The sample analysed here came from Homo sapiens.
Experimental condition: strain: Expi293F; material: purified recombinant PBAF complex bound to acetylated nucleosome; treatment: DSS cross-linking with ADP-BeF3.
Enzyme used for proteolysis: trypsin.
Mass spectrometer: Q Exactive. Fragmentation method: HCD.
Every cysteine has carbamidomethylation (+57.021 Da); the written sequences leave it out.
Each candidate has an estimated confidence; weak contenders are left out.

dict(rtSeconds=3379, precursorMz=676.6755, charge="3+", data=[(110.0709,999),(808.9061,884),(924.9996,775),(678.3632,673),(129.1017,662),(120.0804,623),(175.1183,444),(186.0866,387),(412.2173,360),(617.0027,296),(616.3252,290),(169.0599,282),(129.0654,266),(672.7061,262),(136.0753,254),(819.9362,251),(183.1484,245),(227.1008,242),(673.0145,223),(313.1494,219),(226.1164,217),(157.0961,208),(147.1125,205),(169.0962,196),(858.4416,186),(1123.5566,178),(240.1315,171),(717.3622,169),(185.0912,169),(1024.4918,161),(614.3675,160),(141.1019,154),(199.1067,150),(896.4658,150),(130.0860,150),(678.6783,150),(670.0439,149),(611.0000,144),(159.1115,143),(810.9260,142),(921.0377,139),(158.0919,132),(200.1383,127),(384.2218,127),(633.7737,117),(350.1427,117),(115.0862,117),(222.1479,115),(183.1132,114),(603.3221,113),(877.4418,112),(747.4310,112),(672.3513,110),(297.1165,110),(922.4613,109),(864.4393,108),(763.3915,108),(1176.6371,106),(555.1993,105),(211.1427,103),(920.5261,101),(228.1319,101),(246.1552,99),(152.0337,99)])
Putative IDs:
1. SPQVPAAQQMLNFPEKN(+0.98)K (prob. 0.90)
Modifications: deamidation on N17
Calculated monoisotopic mass: 2027.0146 Da
Mass error: -4.9 ppm
Matched intensity: 31%
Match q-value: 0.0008
Species: Homo sapiens
Residues whose order the peaks leave open: S1-P2, P5-L11, P14-N17
Identified fragments: 120.0804 is Imm-F; 129.1017 is y1-H2O; 130.0860 is y1-NH3; 147.1125 is y1; 157.0961 is a2; 185.0912 is b2; 240.1315 is int(PAA); 313.1494 is b3; 384.2218 is a4; 412.2173 is b4; 616.3252 is y5; 763.3915 is y6; 808.9061 is y14++; 858.4416 is y15++; 877.4418 is y7; 922.4613 is y16++